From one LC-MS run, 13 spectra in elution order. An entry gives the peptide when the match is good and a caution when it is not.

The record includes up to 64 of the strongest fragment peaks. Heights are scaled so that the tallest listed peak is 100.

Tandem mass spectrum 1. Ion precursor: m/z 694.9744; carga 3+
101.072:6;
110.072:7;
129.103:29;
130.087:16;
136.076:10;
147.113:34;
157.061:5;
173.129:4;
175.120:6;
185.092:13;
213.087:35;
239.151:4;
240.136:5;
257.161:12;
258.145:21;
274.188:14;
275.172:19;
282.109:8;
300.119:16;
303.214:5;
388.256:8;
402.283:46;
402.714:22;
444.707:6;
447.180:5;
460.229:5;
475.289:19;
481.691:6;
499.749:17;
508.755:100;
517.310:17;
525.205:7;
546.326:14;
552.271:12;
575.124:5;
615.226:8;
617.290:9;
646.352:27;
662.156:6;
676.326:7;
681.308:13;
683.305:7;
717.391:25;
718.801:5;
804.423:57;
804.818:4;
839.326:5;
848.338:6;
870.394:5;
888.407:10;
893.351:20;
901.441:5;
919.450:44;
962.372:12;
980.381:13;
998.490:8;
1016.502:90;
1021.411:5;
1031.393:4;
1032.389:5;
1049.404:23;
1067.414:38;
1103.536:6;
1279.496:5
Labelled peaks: 175.120 [y1 +R], 804.423 [y8], 402.714 [y8²⁺], 919.450 [y9 +S(+27.99)], 460.229 [y9²⁺], 1016.502 [y10 +P], 508.755 [y10²⁺], 1103.536 [y11 +S], 552.271 [y11²⁺], 893.351 [b7], 980.381 [b8 +S], 1067.414 [b9 +S], 1279.496 [b11 +PS(+27.99)], 901.441 [y9-H2O], 998.490 [y10-H2O], 499.749 [y10-H2O²⁺], 962.372 [b8-H2O], 1049.404 [b9-H2O], 185.092 [int. SP], 213.087 [int. PS(+27.99)], 240.136 [int. ASV-H2O], 258.145 [int. ASV], 282.109 [int. SPS(+27.99)-H2O], 300.119 [int. SPS(+27.99)], 101.072 [imm. Q]
Proposed peptides:
1. C(+57.02)DIQM(+15.99)TQSSPS(+27.99)LSASVGDR (0.30)
2. C(+57.02)DIQM(+15.99)TQSPSS(+27.99)LSASVGDR (0.10)
3. other (0.60)
Measured neutral mass: 2081.901 Da

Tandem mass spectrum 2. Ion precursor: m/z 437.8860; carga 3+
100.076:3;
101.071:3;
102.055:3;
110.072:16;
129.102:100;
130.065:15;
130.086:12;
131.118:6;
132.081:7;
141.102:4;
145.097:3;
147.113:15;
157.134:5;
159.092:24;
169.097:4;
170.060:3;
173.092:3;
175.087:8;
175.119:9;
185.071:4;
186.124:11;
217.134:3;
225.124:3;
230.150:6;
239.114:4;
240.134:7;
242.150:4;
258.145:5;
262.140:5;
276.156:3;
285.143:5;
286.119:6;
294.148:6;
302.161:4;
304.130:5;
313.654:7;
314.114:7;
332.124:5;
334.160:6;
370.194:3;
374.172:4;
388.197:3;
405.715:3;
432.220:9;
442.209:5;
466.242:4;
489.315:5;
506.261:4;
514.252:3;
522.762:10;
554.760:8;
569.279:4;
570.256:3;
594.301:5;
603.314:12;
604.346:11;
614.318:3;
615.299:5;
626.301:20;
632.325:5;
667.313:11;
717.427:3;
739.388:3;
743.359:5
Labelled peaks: 147.113 [y1 +K], 294.148 [y2 +M(+15.99)], 570.256 [y4 +FE], 667.313 [y5 +P], 334.160 [y5²⁺], 186.124 [b2 +GK], 388.197 [b3 +W(+15.99)], 129.102 [y1-H2O], 130.086 [y1-NH3], 230.150 [y2-CH4SO], 506.261 [y4-CH4SO], 603.314 [y5-CH4SO], 302.161 [y5-CH4SO²⁺], 554.760 [y8-H2O²⁺], 169.097 [b2-NH3], 374.172 [int. PFE], 102.055 [imm. E], 159.092 [imm. W]
Proposed peptides:
1. GKW(+15.99)EKPFEM(+15.99)K (0.90)
Intensity explained: 47%; From protein: Alpha-1-antiproteinase (SERPINA1, P34955); Measured neutral mass: 1310.636 Da

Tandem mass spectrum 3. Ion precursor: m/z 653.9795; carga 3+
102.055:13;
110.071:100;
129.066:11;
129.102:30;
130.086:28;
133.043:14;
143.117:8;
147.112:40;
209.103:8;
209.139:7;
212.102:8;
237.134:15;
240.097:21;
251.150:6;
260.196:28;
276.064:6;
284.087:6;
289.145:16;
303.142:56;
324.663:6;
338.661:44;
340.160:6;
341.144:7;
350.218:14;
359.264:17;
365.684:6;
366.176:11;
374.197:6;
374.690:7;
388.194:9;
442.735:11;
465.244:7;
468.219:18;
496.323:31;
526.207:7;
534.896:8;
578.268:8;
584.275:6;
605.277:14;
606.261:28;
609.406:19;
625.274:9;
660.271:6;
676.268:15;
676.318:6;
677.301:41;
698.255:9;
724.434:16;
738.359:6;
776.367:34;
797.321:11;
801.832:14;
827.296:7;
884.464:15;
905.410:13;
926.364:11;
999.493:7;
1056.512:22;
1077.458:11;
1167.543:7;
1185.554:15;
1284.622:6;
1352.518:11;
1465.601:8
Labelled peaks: 147.112 [y1 +K], 260.196 [y2 +L], 359.264 [y3 +V], 496.323 [y4 +H], 609.406 [y5 +I], 724.434 [y6 +D], 884.464 [y7 +C(+57.02)], 442.735 [y7²⁺], 999.493 [y8 +D], 1056.512 [y9 +G], 1167.543 [y10 +E(-18.01)], 584.275 [y10²⁺], 676.268 [b12²⁺], 129.102 [y1-H2O], 130.086 [y1-NH3], 240.097 [b2-NH3], 340.160 [b3-H2O], 341.144 [b3-NH3], 468.219 [b4-H2O], 605.277 [b5-H2O], 606.261 [b5-NH3], 303.142 [b5-H2O²⁺], 676.318 [b6-H2O], 677.301 [b6-NH3], 338.661 [b6-H2O²⁺], 776.367 [b7-NH3], 388.194 [b7-H2O²⁺], 209.103 [int. HA], 209.139 [int. HV-CO], 237.134 [int. HV], 251.150 [int. IH], 276.064 [int. DC(+57.02)], 284.087 [int. E(-18.01)GD], 350.218 [int. IHV], 366.176 [int. DIH], 465.244 [int. DIHV], 526.207 [int. C(+57.02)DIH], 110.071 [imm. H], 133.043 [imm. C(cam)]
Proposed peptides:
1. QQTQHAVE(-18.01)GDC(+57.02)DIHVLK (0.70)
2. QQT(-18.01)QHAVEGDC(+57.02)DIHVLK (0.05)
3. other (0.25)
Measured neutral mass: 1958.917 Da

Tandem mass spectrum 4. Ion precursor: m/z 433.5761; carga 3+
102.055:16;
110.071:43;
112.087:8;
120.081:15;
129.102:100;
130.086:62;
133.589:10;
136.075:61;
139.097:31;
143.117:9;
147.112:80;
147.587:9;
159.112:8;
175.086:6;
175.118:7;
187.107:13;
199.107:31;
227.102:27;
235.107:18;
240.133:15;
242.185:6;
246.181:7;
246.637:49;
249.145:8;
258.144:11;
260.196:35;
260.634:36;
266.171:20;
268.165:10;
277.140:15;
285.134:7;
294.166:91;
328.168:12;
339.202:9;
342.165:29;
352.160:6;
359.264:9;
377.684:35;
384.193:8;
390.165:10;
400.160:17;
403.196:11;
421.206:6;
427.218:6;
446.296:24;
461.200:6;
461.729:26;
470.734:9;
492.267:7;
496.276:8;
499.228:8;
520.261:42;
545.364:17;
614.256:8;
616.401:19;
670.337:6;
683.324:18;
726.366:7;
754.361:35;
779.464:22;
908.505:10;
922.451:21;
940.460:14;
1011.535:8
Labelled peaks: 147.112 [y1 +K], 260.196 [y2 +L], 359.264 [y3 +V], 616.401 [y5 +EK], 683.324 [b5], 940.460 [b7 +EK], 470.734 [b7²⁺], 520.261 [b8²⁺ +V], 129.102 [y1-H2O], 130.086 [y1-NH3], 242.185 [y2-H2O], 922.451 [b7-H2O], 461.729 [b7-H2O²⁺], 102.055 [imm. E], 120.081 [imm. F], 136.075 [imm. Y]
Proposed peptides:
1. (+57.02)-YFPAFEKVLK (0.35)
2. other (0.65)
Measured neutral mass: 1297.706 Da

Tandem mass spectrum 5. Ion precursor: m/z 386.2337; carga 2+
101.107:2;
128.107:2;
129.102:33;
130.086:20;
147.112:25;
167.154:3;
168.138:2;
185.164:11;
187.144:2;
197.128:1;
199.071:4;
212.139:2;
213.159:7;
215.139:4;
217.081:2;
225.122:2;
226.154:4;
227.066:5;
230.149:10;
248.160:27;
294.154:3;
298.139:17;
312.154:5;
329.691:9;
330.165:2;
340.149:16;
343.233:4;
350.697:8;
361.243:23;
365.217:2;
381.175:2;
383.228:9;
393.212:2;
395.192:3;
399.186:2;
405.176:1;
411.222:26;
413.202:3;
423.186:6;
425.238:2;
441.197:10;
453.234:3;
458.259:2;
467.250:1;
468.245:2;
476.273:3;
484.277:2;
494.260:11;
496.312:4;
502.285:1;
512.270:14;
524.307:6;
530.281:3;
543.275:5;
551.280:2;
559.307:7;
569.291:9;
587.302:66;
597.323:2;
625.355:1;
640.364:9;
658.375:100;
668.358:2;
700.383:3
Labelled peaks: 147.112 [y1 +K], 248.160 [y2 +T], 361.243 [y3 +L], 458.259 [y4 +D(-18.01)], 559.307 [y5 +T], 658.375 [y6 +V], 329.691 [y6²⁺], 213.159 [b2 +LV], 411.222 [b4 +TD(-18.01)], 524.307 [b5 +L], 625.355 [b6 +T], 129.102 [y1-H2O], 130.086 [y1-NH3], 230.149 [y2-H2O], 343.233 [y3-H2O], 640.364 [y6-H2O], 393.212 [b4-H2O], 185.164 [a2], 383.228 [a4], 496.312 [a5], 187.144 [int. LT-CO], 197.128 [int. LT-H2O], 199.071 [int. TD(-18.01)], 215.139 [int. LT], 298.139 [int. VTD(-18.01)], 312.154 [int. TD(-18.01)L], 413.202 [int. TD(-18.01)LT], 101.107 [imm. K]
Proposed peptides:
1. LVTD(-18.01)LTK (0.45)
2. LVT(-18.01)DLTK (0.40)
Measured neutral mass: 770.453 Da

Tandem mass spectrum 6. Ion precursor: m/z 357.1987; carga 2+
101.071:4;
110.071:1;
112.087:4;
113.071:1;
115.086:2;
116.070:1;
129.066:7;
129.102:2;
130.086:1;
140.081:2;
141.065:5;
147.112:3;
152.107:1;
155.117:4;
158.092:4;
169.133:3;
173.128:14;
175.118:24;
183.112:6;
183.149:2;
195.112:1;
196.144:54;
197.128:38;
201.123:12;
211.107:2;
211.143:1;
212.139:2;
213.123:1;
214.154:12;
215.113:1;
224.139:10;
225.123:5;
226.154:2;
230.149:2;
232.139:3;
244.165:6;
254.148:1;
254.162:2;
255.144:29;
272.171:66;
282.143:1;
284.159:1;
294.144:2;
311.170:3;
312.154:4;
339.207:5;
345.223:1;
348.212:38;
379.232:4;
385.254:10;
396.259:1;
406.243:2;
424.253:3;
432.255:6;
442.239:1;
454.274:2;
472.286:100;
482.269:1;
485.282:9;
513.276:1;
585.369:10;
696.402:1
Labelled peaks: 175.118 [y1 +R], 232.139 [y2 +G], 345.223 [y3 +L], 432.255 [y4 +S], 211.107 [b2 +D(-18.01)L], 282.143 [b3 +A], 158.092 [y1-NH3], 215.113 [y2-NH3], 485.282 [y5-H2O], 183.112 [a2], 254.148 [a3], 112.087 [imm. R-NH3]
Proposed peptides:
1. D(-18.01)LASLGR (0.40)
2. other (0.60)
Measured neutral mass: 712.383 Da

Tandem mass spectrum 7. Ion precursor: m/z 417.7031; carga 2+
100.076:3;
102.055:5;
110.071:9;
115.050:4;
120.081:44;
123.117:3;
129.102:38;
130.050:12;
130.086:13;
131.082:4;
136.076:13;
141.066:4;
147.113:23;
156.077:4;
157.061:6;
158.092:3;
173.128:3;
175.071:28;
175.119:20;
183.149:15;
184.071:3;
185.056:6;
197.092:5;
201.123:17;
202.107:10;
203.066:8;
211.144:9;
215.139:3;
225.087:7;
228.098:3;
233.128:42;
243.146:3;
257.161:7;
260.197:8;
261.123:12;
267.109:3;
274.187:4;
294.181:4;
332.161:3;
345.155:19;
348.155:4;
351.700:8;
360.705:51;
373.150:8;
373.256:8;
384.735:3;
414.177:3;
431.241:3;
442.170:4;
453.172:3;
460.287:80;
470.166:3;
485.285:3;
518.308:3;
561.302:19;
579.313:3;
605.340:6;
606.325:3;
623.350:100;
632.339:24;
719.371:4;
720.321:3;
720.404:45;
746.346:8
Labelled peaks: 147.113 [y1 +K], 260.197 [y2 +L], 561.302 [y5 +D(-18.01)GF], 632.339 [y6 +A], 719.371 [y7 +S], 203.066 [b2 +DS], 129.102 [y1-H2O], 130.086 [y1-NH3], 185.056 [b2-H2O], 175.071 [a2], 373.150 [int. AD(-18.01)GF], 120.081 [imm. F]
Proposed peptides:
1. DSAD(-18.01)GFLK (0.85)
2. other (0.15)
Intensity explained: 27%; From protein: Serotransferrin (TF, Q29443); Measured neutral mass: 833.392 Da

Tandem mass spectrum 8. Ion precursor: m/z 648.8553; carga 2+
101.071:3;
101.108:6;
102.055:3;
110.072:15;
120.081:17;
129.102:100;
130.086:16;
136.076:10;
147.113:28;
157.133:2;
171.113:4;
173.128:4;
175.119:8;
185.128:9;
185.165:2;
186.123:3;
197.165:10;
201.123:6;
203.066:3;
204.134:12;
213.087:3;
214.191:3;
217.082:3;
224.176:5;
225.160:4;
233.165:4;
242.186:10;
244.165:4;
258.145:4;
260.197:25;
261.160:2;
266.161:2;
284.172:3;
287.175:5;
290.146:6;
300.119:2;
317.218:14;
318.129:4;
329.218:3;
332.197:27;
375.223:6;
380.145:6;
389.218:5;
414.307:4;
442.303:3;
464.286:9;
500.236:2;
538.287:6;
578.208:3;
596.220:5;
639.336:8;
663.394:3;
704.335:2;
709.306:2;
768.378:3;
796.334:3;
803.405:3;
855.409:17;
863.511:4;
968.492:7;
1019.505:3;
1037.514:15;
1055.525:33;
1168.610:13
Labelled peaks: 147.113 [y1 +K], 260.197 [y2 +L], 375.223 [y3 +D], 538.287 [y4 +Y], 639.336 [y5 +T], 768.378 [y6 +E], 855.409 [y7 +S], 968.492 [y8 +I], 1055.525 [y9 +S], 1168.610 [y10 +L], 242.186 [b2 +KL], 329.218 [b3 +S], 442.303 [b4 +I], 1037.514 [b9], 129.102 [y1-H2O], 130.086 [y1-NH3], 224.176 [b2-H2O], 225.160 [b2-NH3], 1019.505 [b9-H2O], 101.108 [a1], 214.191 [a2], 414.307 [a4], 300.119 [int. SET-H2O], 318.129 [int. SET], 380.145 [int. TYD], 102.055 [imm. E], 136.076 [imm. Y]
Proposed peptides:
1. KLSISETYDLK (0.99)
Intensity explained: 61%; From protein: Alpha-1-antiproteinase (SERPINA1, P34955); Measured neutral mass: 1295.696 Da; Peptide ends: one end was not made by the enzyme

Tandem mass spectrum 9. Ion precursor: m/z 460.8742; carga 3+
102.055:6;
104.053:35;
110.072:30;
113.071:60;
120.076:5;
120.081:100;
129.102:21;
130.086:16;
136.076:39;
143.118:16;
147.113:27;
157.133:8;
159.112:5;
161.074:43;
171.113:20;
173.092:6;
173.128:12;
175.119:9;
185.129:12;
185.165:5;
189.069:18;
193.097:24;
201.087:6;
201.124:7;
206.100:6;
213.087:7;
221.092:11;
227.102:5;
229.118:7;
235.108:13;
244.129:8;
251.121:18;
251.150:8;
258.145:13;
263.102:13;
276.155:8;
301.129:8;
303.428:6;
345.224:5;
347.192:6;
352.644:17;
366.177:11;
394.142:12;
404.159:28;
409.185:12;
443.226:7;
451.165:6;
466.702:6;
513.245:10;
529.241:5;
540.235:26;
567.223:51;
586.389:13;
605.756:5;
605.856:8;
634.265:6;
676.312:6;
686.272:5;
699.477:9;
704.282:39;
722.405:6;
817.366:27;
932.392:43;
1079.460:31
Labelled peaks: 147.113 [y1 +K], 244.129 [y2 +D(-18.01)], 404.159 [y3 +C(+57.02)], 567.223 [y4 +Y], 704.282 [y5 +H], 352.644 [y5²⁺], 817.366 [y6 +L], 409.185 [y6²⁺], 932.392 [y7 +D], 466.702 [y7²⁺], 1079.460 [y8 +F], 540.235 [y8²⁺], 605.756 [y9²⁺ +M], 634.265 [y10²⁺ +G], 171.113 [b2 +LG], 129.102 [y1-H2O], 130.086 [y1-NH3], 227.102 [y2-NH3], 686.272 [y5-H2O], 143.118 [a2], 161.074 [int. GM-CO], 189.069 [int. GM], 201.124 [int. DL-CO], 229.118 [int. DL], 235.108 [int. FD-CO], 251.150 [int. LH], 263.102 [int. FD], 301.129 [int. HY], 366.177 [int. DLH], 394.142 [int. MFD], 451.165 [int. GMFD], 513.245 [int. FDLH], 529.241 [int. DLHY], 104.053 [imm. M], 110.072 [imm. H], 120.081 [imm. F], 136.076 [imm. Y]
Proposed peptides:
1. LGMFDLHYC(+57.02)D(-18.01)K (0.90)
Intensity explained: 73%; From protein: Alpha-1-antiproteinase (SERPINA1, P34955); Measured neutral mass: 1379.601 Da

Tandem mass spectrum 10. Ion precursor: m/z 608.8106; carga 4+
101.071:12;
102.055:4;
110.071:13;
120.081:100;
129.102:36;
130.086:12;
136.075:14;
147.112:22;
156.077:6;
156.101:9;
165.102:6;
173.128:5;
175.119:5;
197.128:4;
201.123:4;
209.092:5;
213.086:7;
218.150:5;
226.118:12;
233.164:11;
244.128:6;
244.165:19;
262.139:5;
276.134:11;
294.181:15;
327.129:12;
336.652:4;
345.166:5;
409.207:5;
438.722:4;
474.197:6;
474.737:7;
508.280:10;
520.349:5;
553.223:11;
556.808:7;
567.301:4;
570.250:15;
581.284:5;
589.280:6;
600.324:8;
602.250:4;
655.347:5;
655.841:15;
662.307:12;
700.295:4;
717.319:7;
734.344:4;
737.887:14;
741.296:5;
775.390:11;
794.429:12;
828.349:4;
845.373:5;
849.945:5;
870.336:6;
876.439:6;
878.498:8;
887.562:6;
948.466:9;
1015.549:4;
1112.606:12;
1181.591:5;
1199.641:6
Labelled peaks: 147.112 [y1 +K], 294.181 [y2 +F], 520.349 [y4 +LL], 878.498 [y7 +GK(+58.01)D], 1015.549 [y8 +H], 508.280 [y8²⁺], 1112.606 [y9 +P], 556.808 [y9²⁺], 1199.641 [y10 +S], 600.324 [y10²⁺], 737.887 [y12²⁺ +FQ], 794.429 [y13²⁺ +L], 244.128 [b2 +DK], 570.250 [b5 +PDN], 717.319 [b6 +F], 845.373 [b7 +Q], 129.102 [y1-H2O], 130.086 [y1-NH3], 655.347 [y11-H2O²⁺], 655.841 [y11-NH3²⁺], 849.945 [y14-NH3²⁺], 226.118 [b2-H2O], 553.223 [b5-NH3], 700.295 [b6-NH3], 828.349 [b7-NH3], 213.086 [int. PD], 276.134 [int. FQ], 327.129 [int. PDN], 474.197 [int. PDNF], 101.071 [imm. Q], 110.071 [imm. H], 120.081 [imm. F]
Proposed peptides:
1. DKPDNFQLFQSPHGK(+58.01)DLLFK (0.70)
2. other (0.30)
Measured neutral mass: 2431.213 Da

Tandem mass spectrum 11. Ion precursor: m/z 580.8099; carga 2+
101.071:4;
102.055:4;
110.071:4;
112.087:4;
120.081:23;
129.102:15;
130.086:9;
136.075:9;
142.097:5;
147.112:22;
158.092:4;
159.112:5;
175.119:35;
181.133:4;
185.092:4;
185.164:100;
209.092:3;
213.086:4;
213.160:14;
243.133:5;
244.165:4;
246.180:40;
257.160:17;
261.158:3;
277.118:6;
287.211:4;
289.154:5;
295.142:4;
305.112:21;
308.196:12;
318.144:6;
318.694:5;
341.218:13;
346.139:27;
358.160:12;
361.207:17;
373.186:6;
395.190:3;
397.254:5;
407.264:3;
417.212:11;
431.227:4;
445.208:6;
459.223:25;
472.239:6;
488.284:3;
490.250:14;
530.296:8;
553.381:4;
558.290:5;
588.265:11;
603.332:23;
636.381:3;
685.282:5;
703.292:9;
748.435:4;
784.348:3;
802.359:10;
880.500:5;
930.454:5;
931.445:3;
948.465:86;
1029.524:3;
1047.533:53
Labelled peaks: 147.112 [y1 +K], 246.180 [y2 +V], 361.207 [y3 +D], 490.250 [y4 +E], 603.332 [y5 +L], 948.465 [y8 +D(-18.01)TF], 1047.533 [y9 +V], 213.160 [b2 +LV], 558.290 [b5 +D(-18.01)TF], 129.102 [y1-H2O], 130.086 [y1-NH3], 472.239 [y4-H2O], 930.454 [y8-H2O], 931.445 [y8-NH3], 1029.524 [y9-H2O], 185.164 [a2], 530.296 [a5], 243.133 [int. LE], 261.158 [int. FL], 346.139 [int. D(-18.01)TF], 358.160 [int. LED], 445.208 [int. VD(-18.01)TF], 459.223 [int. D(-18.01)TFL], 102.055 [imm. E], 120.081 [imm. F]
Proposed peptides:
1. LVD(-18.01)TFLEDVK (0.50)
2. LVDT(-18.01)FLEDVK (0.40)
From protein: Alpha-1-antiproteinase (SERPINA1, P34955); Measured neutral mass: 1159.605 Da

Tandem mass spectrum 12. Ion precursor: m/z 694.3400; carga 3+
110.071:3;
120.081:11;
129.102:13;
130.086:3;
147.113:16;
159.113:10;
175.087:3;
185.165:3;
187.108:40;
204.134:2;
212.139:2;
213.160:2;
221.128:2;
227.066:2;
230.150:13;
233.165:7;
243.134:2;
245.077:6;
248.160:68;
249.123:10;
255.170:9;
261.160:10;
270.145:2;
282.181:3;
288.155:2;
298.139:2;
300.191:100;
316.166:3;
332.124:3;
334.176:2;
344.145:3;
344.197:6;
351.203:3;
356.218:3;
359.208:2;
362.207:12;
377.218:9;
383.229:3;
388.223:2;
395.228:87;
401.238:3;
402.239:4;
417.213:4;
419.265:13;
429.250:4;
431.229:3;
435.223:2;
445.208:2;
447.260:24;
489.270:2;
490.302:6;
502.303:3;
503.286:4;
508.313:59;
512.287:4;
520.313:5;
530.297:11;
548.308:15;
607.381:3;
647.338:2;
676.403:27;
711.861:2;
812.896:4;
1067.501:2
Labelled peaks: 147.113 [y1 +K], 204.134 [y2 +G], 351.203 [y3 +F], 1067.501 [y9], 647.338 [y11²⁺ +LL], 711.861 [y12²⁺ +E], 812.896 [y13²⁺ +W(+15.99)], 245.077 [b2 +ED], 344.145 [b3 +V], 129.102 [y1-H2O], 130.086 [y1-NH3], 187.108 [y2-NH3], 334.176 [y3-NH3], 227.066 [b2-H2O], 110.071 [imm. H], 120.081 [imm. F]
Proposed peptides:
1. EDVIW(+15.99)ELLNHAQEHFGK (0.40)
2. other (0.60)
Measured neutral mass: 2079.998 Da

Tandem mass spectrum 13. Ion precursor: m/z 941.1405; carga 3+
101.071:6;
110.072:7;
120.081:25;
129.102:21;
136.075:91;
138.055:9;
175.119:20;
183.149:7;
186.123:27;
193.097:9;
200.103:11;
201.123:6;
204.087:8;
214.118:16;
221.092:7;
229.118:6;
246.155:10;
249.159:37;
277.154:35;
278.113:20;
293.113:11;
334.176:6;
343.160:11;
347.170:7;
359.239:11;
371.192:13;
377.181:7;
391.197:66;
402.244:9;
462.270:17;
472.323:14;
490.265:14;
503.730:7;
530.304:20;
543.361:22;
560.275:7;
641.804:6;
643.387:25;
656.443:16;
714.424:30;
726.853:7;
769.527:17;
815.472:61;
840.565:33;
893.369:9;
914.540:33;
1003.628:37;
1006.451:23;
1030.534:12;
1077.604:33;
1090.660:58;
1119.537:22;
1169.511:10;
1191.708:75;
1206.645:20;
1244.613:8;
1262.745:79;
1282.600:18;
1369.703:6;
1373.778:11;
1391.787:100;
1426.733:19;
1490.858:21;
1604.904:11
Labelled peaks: 175.119 [y1 +R], 402.244 [y3 +NL], 530.304 [y4 +Q], 643.387 [y5 +L], 714.424 [y6 +A], 815.472 [y7 +T], 914.540 [y8 +V], 1077.604 [y9 +Y], 1206.645 [y10 +E], 1369.703 [y11 +Y], 1426.733 [y12 +G], 1006.451 [b8], 503.730 [b8²⁺], 1119.537 [b9 +L], 560.275 [b9²⁺], 1282.600 [b10 +Y], 641.804 [b10²⁺], 726.853 [b12²⁺ +LG], 183.149 [a2], 334.176 [int. YLG], 371.192 [int. PSK(+58.01)], 101.071 [imm. Q], 120.081 [imm. F], 136.075 [imm. Y]
Proposed peptides:
1. IPSK(+58.01)MDFELYLGYEYVTALQNLR (0.65)
2. other (0.35)
Measured neutral mass: 2820.400 Da

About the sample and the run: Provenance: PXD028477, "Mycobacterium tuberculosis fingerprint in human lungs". Species listed for the study: Homo sapiens and Mycobacterium tuberculosis H37Rv. Proof-of-concept study testing whether pulmonary tuberculosis can be diagnosed from exhaled breath condensate (EBC) by detecting Mycobacterium tuberculosis lipids, lipoarabinomannan and proteins. Label-free proteomics compared individual EBCs from smear-positive adult TB patients and culture- or smear-positive children with healthy adults, healthy children and adults with bacterial pneumonia, and followed some children during anti-TB treatment. The peptides come from proteins digested with trypsin. Spectra were acquired on Q Exactive HF-X.